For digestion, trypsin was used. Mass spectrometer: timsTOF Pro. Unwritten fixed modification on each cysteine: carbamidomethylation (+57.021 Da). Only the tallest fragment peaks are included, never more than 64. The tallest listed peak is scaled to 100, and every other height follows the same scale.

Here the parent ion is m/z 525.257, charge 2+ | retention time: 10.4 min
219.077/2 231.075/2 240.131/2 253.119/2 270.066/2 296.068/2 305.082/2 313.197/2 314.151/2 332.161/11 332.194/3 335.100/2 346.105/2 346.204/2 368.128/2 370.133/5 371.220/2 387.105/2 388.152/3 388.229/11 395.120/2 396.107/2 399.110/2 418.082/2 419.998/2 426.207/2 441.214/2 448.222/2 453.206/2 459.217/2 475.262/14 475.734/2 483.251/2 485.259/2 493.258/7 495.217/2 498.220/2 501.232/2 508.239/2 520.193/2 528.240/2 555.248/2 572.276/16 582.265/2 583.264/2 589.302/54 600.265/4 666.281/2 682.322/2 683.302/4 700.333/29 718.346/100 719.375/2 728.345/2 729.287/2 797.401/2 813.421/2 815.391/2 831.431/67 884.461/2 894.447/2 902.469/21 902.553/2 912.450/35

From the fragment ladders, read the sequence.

The precursor at m/z 525.257 with charge 2+ has a neutral mass of 1048.499 Da.

y-ion ladder, read starting at the C-terminus, from H2O plus a proton (19.018):
y? 388.229: +369.211 = a gap, not read here
y? 475.262: +87.033 = S
y? 589.302: +114.040 = N
y? 718.346: +129.044 = E
y? 831.431: +113.085 = L/I
y? 902.469: +71.038 = A
Last y -> MH+ (whole peptide): 147.04 = M(+15.99)

b series, read from the N-terminus, beginning at a proton (1.007):
b2 219.077: +218.070 = a gap (could be A + M(+15.99), or M + S, in either order)
b3 332.161: +113.084 = L/I

Together the steps give M[Oxidation]ALENS[369.211 Da], with each open stretch written as its mass. I and L are not distinguished.

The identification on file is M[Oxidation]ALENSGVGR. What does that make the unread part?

369.211 Da is GVGR, whose residues add up to 369.212.
Total: 1048.497 Da calculated, 1048.499 Da from the precursor.

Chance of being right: 99%
Identified fragments: 219.08 b2, 313.20 y3-H2O, 314.15 b3-H2O, 332.16 b3, 388.23 y4, 475.26 y5, 493.26 precursor-CH4SO++, 572.28 y6-NH3, 589.30 y6, 700.33 y7-H2O, 718.35 y7, 813.42 y8-H2O, 831.43 y8, 884.46 y9-H2O, 902.47 y9